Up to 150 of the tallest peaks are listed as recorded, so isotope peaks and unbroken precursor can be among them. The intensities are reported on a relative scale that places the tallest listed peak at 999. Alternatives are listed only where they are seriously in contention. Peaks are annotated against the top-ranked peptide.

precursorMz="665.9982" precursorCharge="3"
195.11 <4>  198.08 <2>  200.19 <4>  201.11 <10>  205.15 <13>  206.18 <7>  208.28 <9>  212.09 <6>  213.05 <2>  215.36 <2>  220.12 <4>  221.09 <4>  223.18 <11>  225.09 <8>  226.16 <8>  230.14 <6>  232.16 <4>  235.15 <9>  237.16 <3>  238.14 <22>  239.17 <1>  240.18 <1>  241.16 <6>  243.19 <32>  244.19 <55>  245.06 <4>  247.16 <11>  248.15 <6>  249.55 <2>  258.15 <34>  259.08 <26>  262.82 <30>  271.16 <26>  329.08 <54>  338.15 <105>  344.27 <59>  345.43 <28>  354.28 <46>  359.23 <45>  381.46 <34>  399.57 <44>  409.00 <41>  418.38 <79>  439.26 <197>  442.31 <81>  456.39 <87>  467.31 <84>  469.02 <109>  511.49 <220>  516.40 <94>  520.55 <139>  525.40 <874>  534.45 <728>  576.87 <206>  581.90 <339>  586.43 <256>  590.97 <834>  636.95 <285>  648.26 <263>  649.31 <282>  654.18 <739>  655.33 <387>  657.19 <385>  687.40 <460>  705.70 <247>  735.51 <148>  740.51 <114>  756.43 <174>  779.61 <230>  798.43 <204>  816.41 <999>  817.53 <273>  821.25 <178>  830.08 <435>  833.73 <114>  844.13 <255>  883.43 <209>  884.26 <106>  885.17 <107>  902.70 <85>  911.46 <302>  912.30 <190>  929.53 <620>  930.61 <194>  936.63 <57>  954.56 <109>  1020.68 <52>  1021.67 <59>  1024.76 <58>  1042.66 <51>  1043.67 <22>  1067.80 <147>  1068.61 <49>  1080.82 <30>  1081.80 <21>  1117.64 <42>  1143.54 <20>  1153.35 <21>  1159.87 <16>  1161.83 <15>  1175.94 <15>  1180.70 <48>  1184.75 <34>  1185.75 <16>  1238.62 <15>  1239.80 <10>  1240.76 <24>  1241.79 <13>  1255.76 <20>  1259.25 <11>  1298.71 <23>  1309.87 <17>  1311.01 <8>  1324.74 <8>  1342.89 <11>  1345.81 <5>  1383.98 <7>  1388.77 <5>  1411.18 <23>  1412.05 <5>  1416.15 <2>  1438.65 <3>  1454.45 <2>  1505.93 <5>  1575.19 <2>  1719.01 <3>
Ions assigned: 338.15 y2; 439.26 y3; 586.43 y4; 687.40 y5; 344.27 y5++; 816.41 y6; 409.00 y6++; 929.53 y7; 1042.66 y8; 1240.76 y10; 649.31 y11++; 442.31 b4; 756.43 b8; 954.56 b10; 534.45 b11++; 1180.70 b12; 590.97 b12++; 779.61 b15++; 830.08 b16++; 911.46 b17++; 798.43 y6-H2O; 418.38 b9-H2O++; 469.02 b10-H2O++; 525.40 b11-H2O++; 581.90 b12-H2O++; 821.25 b16-H2O++; 902.70 b17-H2O++; 244.19 a2; 705.70 b14++ or y12-NH3++; 817.53 y6 isotope; 930.61 y7 isotope; 1043.67 y8 isotope; 1241.79 y10 isotope
Best candidate: DRAVAGEGPTLIETM[Oxidation]TYR, probability 99%
Formula: C84H138N24O30S | Calculated mass: 1994.9731 Da | Error: -0.2 ppm | Cleavages seen: 11 of 17

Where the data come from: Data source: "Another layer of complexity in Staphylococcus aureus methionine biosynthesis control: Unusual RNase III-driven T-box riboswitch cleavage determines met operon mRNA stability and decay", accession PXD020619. The origin of the sample is Staphylococcus aureus subsp. aureus str. Newman. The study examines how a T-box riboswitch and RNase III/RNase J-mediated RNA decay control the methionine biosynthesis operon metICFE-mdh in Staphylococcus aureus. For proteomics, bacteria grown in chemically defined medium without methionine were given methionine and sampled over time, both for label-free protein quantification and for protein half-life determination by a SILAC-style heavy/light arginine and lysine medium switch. Recorded for this sample: strain: Newman; material: cells; medium: chemically defined medium without methionine; treatment: methionine addition after methionine deprivation; dose: 10 mM methionine. Digested with trypsin. The fragment scans are low resolution (about ±0.5 m/z).